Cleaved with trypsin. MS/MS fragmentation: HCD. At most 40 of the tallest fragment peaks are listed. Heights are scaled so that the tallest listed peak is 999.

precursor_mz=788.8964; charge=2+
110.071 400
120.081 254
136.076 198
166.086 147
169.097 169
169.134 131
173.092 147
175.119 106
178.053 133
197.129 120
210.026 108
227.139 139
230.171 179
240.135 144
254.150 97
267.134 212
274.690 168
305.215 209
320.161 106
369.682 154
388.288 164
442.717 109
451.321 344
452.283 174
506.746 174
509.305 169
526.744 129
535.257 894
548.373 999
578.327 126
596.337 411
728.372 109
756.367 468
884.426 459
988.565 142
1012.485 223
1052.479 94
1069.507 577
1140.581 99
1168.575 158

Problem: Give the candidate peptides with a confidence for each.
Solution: [+304.2071]-FGSC[+57.0215]QQGVAATF
How sure: very likely

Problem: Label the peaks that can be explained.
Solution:
120.08 → immonium F
166.09 → y1
267.13 → y2
305.22 → intact tag
320.16 → y3-H2O
452.28 → b1
509.31 → b2
578.33 → b3-H2O
596.34 → b3
728.37 → a4
756.37 → b4
884.43 → b5
1012.49 → b6
1052.48 → b7-NH3
1069.51 → b7
1140.58 → a8
1168.58 → b8

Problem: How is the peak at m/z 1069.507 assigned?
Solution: m/z: 1069.507 | Ion: b7 | Description: the first 7 residues (FGSCQQG), charge 1+

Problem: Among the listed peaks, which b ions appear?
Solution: b1, b2, b3, b4, b5, b6, b7 and b8.

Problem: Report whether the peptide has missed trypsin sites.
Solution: None were missed.